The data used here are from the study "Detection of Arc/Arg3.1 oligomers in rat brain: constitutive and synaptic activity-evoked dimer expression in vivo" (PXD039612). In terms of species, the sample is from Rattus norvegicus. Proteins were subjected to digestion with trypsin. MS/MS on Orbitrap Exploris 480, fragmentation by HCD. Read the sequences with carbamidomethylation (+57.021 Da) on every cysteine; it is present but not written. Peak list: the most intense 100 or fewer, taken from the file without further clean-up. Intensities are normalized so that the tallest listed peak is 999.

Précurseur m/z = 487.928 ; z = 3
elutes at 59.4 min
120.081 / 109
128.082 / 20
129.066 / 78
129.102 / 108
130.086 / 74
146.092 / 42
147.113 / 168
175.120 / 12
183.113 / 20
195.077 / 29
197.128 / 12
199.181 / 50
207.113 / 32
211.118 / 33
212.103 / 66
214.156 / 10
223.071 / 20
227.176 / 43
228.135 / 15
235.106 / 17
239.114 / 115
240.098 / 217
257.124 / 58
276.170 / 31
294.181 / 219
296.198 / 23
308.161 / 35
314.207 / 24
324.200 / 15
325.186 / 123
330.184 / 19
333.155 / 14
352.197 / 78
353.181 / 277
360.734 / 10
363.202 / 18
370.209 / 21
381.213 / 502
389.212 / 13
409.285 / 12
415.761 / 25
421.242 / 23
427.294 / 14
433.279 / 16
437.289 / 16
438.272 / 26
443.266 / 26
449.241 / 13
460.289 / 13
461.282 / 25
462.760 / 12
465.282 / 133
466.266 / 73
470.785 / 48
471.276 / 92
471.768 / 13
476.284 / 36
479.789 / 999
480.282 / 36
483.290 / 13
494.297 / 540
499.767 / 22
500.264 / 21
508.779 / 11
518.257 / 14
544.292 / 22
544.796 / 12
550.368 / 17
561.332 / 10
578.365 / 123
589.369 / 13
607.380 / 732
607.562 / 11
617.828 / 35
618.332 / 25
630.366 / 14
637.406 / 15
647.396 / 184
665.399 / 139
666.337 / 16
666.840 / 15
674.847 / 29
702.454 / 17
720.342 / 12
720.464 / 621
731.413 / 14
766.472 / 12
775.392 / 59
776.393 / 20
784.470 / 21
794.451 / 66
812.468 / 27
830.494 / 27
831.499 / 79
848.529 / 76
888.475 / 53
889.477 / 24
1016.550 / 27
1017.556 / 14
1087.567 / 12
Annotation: 120.081 is F immonium | 175.120 is y1 | 228.135 is b2 | 389.212 is y3 | 499.767 is y8-H2O 2+ | 500.264 is y8-H2O 2+ isotope | 508.779 is y8 2+ | 518.257 is y4 | 544.292 is y9 2+ | 544.796 is y9 2+ isotope | 617.828 is y10 2+ | 618.332 is y10 2+ isotope | 666.337 is y11-NH3 2+ | 666.840 is y11-NH3 2+ isotope | 674.847 is y11 2+ | 775.392 is y6 | 776.393 is y6 isotope | 888.475 is y7 | 889.477 is y7 isotope | 1016.550 is y8 | 1017.556 is y8 isotope | 1087.567 is y9
Match: LNFAQLKEEVDR
Estimated confidence: probable
Lower-ranked matches: nothing close
Formula: C64H104N18O21
Calculated monoisotopic mass: 1460.7623 Da
Bonds covered: 9 of 11
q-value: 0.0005
Neutral mass: 1460.762 Da
Order taken from the database: K7-E8, V10-D11
Another precursor seems to contribute: QQILLSFK (2+, m/z 488.80): 147.113 is y1 | 257.124 is b2 | 294.181 is y2 | 370.209 is b3 | 381.213 is y3 | 483.290 is b4 | 494.297 is y4 | 607.380 is y5 | 720.464 is y6 | 848.529 is y7